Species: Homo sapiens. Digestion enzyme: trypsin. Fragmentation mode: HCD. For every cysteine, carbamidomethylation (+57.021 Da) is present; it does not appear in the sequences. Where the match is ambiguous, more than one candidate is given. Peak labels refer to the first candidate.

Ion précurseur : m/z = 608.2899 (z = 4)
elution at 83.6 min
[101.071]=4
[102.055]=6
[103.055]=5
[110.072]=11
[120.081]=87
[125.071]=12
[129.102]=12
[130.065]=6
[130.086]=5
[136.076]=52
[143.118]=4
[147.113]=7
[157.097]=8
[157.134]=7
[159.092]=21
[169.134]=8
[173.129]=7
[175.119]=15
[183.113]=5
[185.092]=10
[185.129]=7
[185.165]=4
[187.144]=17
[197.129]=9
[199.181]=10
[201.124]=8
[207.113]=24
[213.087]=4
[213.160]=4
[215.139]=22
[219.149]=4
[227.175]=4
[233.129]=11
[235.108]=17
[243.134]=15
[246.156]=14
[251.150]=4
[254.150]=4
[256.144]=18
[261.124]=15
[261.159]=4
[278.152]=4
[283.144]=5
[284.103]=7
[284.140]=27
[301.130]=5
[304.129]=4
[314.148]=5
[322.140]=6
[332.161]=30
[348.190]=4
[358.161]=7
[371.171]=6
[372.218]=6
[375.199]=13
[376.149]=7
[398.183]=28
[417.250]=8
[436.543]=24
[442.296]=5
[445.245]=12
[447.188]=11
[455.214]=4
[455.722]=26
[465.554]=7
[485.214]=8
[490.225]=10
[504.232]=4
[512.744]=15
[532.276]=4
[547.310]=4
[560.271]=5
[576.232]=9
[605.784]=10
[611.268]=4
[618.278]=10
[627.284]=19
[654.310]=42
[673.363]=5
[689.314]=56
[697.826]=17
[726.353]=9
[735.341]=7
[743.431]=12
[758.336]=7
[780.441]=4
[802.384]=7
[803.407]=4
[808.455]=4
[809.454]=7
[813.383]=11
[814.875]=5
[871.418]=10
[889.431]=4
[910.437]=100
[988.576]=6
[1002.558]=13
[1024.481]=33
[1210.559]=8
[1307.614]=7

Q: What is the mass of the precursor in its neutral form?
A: In daltons, 2429.130, from (m/z − 1.00728) × 4.

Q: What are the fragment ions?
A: y1 +R (175.119); y2 +A (246.156); y3 +E (375.199); y4 +D (490.225); y5 +H (627.284); y5 2+ (314.148); y6 +V (726.353); y7 +S (813.383); y8 +P (910.437); y8 2+ (455.722); y9 +N (1024.481); y9 2+ (512.744); y10 +W (1210.559); y10 2+ (605.784); y11 +P (1307.614); y11 2+ (654.310); y11 3+ (436.543); y12 2+ +S (697.826); y12 3+ (465.554); y14 2+ +SF (814.875); y15 2+ +I (871.418); b2 +IE (243.134); b3 +D (358.161); b4 +P (455.214); b5 +Y (618.278); b6 +A (689.314); b8 +IS (889.431); y9-NH3 2+ (504.232); a2 (215.139); internal SP-CO (157.097); internal AI-CO (157.134); internal IS-CO (173.129); internal IS-H2O (183.113); internal SP (185.092); internal AI (185.129); internal IS (201.124); internal YA-CO (207.113); internal DP (213.087); internal PY-CO (233.129); internal YA (235.108); internal PW-CO (256.144); internal PY (261.124); internal PW (284.140); internal WN (301.130); internal SFS-H2O (304.129); internal SFS (322.140); internal PYA (332.161); internal YAI (348.190); internal SPW (371.171); internal DPY (376.149); internal PWN (398.183); internal PYAI (445.245); internal DPYA (447.188); internal SPWN (485.214); internal PYAIS (532.276); imm E (102.055); imm H (110.072); imm F (120.081); imm Y (136.076); imm W (159.092)

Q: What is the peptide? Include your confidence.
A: IEDPYAISFSPWNPSVHDEAR (99%)

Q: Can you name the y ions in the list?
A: y1, y2, y3, y4, y5, y6, y7, y8, y9, y10, y11, y12, y14 and y15.

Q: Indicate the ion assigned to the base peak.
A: The peak at m/z 910.437 comes from y8, that is, the last 8 residues (PSVHDEAR), charge 1+.